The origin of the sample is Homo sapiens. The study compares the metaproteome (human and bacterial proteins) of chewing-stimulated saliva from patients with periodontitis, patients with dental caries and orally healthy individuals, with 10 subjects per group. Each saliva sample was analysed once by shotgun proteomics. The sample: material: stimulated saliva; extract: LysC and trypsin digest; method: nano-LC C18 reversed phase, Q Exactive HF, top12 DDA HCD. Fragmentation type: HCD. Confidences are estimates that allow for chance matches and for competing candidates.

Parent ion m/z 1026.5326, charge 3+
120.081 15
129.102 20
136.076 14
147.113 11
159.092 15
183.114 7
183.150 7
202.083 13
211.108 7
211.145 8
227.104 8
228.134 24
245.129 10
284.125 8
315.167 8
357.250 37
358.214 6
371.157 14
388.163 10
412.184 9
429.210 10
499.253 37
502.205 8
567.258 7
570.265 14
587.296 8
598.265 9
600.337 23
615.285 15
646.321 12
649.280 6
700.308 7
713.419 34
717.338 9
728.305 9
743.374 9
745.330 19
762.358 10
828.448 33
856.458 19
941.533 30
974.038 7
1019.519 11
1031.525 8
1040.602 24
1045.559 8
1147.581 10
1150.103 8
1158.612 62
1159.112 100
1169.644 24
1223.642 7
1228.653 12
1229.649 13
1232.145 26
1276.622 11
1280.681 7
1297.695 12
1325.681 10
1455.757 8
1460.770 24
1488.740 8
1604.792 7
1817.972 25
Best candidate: LNSNWFPEGSKPFIYQEVIDLGGEPIK (confidence 0.99)
Mods: none
Calculated monoisotopic mass: 3076.5546 Da
Mass error: +6.9 ppm
Explained intensity: 80%
Precursor neutral mass: 3076.576 Da
Stretches of unproven order: L1-N2, P7-E8, G9-K11, P12-I14, G22-E24, P25-I26
Fragment ions: [(1159.112, "y21(2+) iso1"), (1158.612, "y21(2+)"), (357.250, "y3"), (499.253, "internal PEGSK"), (713.419, "y7"), (828.448, "y8"), (941.533, "y9"), (1232.145, "y22(2+)"), (1817.972, "y16"), (1460.770, "y13"), (1169.644, "y11"), (1040.602, "y10"), (228.134, "b2"), (600.337, "y6"), (129.102, "y1-H2O"), (745.330, "b6-NH3"), (120.081, "Imm-F"), (159.092, "Imm-W"), (615.285, "b5"), (136.076, "Imm-Y"), (371.157, "internal PEGS"), (202.083, "internal NS"), (1297.695, "y12"), (147.113, "y1"), (388.163, "internal SNW"), (245.129, "internal FP"), (429.210, "b4"), (762.358, "b6"), (598.265, "b5-NH3"), (412.184, "b4-NH3"), (587.296, "a5"), (227.104, "internal PE"), (315.167, "b3"), (1150.103, "y21-NH3(2+)"), (1045.559, "y19(2+)"), (211.145, "internal PI"), (502.205, "internal NSNW"), (284.125, "internal PEG"), (211.108, "b2-NH3"), (1223.642, "y22-NH3(2+)"), (1280.681, "y12-NH3"), (183.150, "internal PI-CO"), (358.214, "internal PFI")]